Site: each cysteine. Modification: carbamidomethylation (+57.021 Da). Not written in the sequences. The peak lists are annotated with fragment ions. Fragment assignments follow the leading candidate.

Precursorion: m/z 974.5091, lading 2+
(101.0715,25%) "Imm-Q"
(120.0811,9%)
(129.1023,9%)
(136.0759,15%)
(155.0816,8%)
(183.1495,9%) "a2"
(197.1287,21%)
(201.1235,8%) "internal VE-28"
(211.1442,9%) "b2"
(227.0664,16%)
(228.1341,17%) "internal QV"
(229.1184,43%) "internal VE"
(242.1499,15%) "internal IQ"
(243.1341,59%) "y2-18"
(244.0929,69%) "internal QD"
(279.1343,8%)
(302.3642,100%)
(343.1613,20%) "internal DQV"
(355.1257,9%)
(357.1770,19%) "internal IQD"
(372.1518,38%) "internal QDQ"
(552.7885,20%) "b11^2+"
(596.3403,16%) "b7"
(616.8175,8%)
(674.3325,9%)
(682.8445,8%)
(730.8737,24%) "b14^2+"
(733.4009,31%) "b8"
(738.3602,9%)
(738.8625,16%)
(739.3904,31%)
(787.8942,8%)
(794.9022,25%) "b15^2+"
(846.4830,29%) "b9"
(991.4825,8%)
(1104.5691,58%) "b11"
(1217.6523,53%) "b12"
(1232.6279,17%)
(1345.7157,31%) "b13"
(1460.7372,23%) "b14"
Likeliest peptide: LPSGGAIHIEEIQDQVEL (confidence 99%)
Molecular formula: C85H138N22O30 | Monoisotopic mass: 1946.9949 Da | Mass error: +4.5 ppm | Explained intensity: 67% | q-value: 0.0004 | Observed mass: 1947.004 Da | Termini: one end was not made by the enzyme

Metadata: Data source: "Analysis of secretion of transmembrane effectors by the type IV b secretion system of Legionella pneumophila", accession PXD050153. The sample material stems from Legionella pneumophila. The protease used was trypsin. Mass spectrometer Q Exactive, fragmentation HCD.